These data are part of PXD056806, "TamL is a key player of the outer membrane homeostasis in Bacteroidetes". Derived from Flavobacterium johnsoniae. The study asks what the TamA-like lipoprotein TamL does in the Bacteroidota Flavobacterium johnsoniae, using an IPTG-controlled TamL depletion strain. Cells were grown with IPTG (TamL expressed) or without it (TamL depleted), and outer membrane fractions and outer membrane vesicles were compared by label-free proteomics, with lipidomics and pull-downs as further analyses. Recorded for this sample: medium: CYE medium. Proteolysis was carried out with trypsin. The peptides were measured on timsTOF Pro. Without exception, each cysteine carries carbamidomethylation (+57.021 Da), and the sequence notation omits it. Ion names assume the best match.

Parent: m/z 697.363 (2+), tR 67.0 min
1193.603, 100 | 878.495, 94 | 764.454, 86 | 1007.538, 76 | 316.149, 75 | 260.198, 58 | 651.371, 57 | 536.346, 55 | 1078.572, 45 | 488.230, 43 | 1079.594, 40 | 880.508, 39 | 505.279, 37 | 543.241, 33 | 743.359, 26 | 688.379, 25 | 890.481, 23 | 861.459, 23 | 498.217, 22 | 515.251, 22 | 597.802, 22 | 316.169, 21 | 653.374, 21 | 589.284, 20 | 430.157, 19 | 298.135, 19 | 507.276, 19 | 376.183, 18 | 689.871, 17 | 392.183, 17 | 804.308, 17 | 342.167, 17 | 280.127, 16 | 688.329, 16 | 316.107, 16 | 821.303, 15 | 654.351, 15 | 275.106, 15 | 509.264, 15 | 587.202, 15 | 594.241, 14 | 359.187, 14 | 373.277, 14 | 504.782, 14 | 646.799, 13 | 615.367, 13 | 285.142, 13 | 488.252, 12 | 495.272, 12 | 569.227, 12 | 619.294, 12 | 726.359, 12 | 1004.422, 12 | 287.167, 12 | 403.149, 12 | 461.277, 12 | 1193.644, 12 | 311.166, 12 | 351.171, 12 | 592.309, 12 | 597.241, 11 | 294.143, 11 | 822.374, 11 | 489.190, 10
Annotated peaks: 260.198 y2+ | 373.277 y3+ | 536.346 y4+ | 651.371 y5+ | 764.454 y6+ | 878.495 y7+ | 1007.538 y8+ | 1078.572 y9+ | 1193.603 y10+ | 316.149 b3+ | 743.359 b7+ | 861.459 y7-NH3+ | 495.272 y8-H2O++ | 298.135 b3-H2O+ | 498.217 b5-H2O+ | 1004.422 b9-NH3+ | 392.183 int. IDY | 430.157 int. DAEN
Sequence: SLDAENIDYIIK - near certain
Mods: none | Intensity explained: 50% | From protein: GTP pyrophosphokinase (SAMN05444388_10639, A0A1M5PTW2) | Position in protein: 237-248 | Neutral mass: 1392.711 Da